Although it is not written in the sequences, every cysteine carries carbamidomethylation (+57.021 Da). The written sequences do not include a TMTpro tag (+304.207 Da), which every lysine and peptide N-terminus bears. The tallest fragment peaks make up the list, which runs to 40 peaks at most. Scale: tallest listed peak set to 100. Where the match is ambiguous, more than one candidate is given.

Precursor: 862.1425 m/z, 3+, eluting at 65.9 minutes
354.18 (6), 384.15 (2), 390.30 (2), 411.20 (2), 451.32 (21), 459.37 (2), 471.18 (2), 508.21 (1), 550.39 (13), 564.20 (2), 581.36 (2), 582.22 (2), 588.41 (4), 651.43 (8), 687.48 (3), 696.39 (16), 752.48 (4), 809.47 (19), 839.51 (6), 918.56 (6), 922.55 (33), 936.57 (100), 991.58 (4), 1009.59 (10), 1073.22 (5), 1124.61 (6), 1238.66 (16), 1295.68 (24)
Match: IYDILSDNGPQQPSTTVK (prob. 0.99)
Modifications: only the fixed ones
Molecular formula: C102[13C]14H188N24[15N]4O37
Matched intensity: 93%
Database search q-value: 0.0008
Protein's organism: Homo sapiens
Neutral mass: 2583.406 Da
Marked peaks:
m/z 451.32: y1
m/z 550.39: y2
m/z 651.43: y3
m/z 752.48: y4
m/z 839.51: y5
m/z 936.57: y6
m/z 581.36: b2
m/z 696.39: b3
m/z 809.47: b4
m/z 922.55: b5
m/z 1009.59: b6
m/z 1124.61: b7
m/z 1238.66: b8
m/z 1295.68: b9
m/z 918.56: y6-H2O
m/z 991.58: b6-H2O
m/z 390.30: a1
m/z 354.18: PQQ internal
m/z 384.15: DNGP internal
m/z 411.20: GPQQ internal

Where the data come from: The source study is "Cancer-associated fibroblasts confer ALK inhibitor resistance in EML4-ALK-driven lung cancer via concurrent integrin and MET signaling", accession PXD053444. Sample origin: Homo sapiens. Experimental condition: run type: fraction series; extract: whole proteome (no phospho-enrichment); tmt channels: vehicle (DMSO) or ALK inhibitor (AL1), monoculture or coculture with fibroblasts, 4 replicates each; fraction: 18. The digestion used trypsin. Acquisition instrument: Q Exactive.